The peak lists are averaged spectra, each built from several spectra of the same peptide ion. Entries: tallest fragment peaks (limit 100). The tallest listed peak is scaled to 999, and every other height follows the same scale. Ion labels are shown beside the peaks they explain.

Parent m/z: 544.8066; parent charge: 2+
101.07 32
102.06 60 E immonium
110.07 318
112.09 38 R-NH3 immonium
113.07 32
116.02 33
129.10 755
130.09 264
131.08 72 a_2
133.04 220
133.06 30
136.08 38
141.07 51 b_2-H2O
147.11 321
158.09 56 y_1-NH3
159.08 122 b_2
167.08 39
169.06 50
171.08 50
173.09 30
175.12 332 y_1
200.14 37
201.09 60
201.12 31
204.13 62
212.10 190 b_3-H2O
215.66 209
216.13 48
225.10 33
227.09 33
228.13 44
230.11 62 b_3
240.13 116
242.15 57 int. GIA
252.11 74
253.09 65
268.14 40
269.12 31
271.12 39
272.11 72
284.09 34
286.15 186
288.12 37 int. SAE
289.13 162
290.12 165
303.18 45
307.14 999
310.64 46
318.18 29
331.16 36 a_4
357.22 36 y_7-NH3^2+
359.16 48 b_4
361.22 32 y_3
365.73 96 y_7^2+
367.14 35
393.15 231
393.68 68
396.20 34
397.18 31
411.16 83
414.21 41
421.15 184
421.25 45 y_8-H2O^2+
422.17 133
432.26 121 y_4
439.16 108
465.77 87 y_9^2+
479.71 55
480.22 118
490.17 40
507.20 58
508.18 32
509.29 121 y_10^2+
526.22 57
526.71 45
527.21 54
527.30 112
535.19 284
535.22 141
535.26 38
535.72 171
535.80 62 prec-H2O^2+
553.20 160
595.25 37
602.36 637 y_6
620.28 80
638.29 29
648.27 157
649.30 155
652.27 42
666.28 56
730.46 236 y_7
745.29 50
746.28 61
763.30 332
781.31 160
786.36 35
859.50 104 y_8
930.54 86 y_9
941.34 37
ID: ASAEKGIASVR
How sure: 99%
Monoisotopic mass: 1087.5986 Da
Intensity explained: 25%
Bonds covered: 8 of 10
Residues whose order the peaks leave open: G6-I7, S9-V10

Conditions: The biological source of the sample is Escherichia coli. Tandem mass spectra were obtained by HCD.